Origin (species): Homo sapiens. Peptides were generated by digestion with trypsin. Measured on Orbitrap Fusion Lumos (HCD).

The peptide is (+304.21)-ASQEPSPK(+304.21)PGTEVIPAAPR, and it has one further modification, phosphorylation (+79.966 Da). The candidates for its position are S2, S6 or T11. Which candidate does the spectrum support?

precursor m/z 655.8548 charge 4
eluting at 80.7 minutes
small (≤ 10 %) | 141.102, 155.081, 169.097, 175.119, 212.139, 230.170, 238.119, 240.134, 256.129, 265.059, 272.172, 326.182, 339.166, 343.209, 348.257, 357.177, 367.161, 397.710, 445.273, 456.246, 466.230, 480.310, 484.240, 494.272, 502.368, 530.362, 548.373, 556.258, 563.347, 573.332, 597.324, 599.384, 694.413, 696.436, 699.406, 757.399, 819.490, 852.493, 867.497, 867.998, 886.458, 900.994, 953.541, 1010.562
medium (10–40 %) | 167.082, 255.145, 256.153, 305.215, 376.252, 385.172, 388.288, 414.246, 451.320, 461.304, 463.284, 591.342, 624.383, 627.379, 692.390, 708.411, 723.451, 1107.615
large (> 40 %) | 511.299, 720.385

The ions b2 at 463.284, b3 at 591.342 and b4 at 720.385 fit S6 and not S2. S6 fits y9 at 953.541, y10 at 1010.562 and y11 at 1107.615; the alternative, T11, fails to. Result: site S6, (+304.21)-ASQEPS(+79.97)PK(+304.21)PGTEVIPAAPR.

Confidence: 0.99
Ion assignments:
y1: 175.119
y2: 272.172
y3: 343.209
y4: 414.246
y5: 511.299
y5^2: 256.153
y6: 624.383
y7: 723.451
y8: 852.493
y9: 953.541
y10: 1010.562
y11: 1107.615
b1: 376.252
b2: 463.284
b3: 591.342
b4: 720.385
b8^2: 757.399
y2-NH3: 255.145
y3-NH3: 326.182
y5-NH3: 494.272
b2-H2O: 445.273
b3-H2O: 573.332
b6-H3PO4: 886.458
b8-H3PO4^2: 708.411
a1: 348.257
a3: 563.347
a4: 692.390
internal PA-CO: 141.102
internal PG: 155.081
internal PA: 169.097
internal PGT-H2O: 238.119
internal PAA: 240.134
internal PGT: 256.129
internal PS(+79.97): 265.059
internal PGTE: 385.172
internal PGTEV: 484.240
internal PK(+304.21)-CO: 502.368
internal PK(+304.21): 530.362
internal PGTEVI: 597.324
intact tag: 305.215